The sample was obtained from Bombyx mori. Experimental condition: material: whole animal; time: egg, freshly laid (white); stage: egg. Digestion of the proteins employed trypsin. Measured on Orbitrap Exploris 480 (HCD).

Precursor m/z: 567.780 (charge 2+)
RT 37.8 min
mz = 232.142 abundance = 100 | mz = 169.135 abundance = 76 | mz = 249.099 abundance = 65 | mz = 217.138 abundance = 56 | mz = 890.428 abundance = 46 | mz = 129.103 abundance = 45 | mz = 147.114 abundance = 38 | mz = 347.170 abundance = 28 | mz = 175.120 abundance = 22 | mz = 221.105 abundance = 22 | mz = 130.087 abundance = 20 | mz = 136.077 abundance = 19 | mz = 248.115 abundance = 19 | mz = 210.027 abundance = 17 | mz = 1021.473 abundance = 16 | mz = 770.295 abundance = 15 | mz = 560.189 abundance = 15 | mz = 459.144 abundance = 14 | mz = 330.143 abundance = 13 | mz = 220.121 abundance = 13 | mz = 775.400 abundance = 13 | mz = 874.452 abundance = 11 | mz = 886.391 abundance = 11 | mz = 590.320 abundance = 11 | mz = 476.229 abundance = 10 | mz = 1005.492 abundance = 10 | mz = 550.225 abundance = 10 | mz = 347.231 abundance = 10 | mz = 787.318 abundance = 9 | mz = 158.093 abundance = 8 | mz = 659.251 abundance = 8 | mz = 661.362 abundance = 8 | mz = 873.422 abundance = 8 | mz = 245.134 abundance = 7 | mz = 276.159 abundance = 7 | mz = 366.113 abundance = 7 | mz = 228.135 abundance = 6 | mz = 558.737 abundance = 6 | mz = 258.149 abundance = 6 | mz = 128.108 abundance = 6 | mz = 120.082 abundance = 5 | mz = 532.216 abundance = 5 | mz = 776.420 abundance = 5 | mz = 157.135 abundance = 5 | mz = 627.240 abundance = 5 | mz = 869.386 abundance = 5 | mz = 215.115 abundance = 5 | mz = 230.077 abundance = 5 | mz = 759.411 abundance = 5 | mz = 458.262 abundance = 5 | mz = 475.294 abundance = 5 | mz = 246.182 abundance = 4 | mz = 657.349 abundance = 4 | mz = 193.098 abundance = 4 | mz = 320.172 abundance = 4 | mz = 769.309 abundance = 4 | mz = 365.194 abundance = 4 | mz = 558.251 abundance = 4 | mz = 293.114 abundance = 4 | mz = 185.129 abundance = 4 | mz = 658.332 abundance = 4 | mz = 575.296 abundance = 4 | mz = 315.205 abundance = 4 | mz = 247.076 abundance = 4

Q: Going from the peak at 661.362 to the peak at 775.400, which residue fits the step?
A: Observed difference: 114.038. Matching residue: asparagine (N). Residue mass: 114.043.

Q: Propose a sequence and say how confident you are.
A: LMDNADQTVK (99%)

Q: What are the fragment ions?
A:
129.103  y1-H2O
130.087  y1-NH3
147.114  y1
217.138  a2
245.134  b2
246.182  y2
347.231  y3
458.262  y4-NH3
475.294  y4
590.320  y5
661.362  y6
775.400  y7
890.428  y8
1021.473  y9

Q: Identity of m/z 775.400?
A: m/z 775.400: y7, the last 7 residues (NADQTVK), charge 1+.

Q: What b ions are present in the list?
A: b2.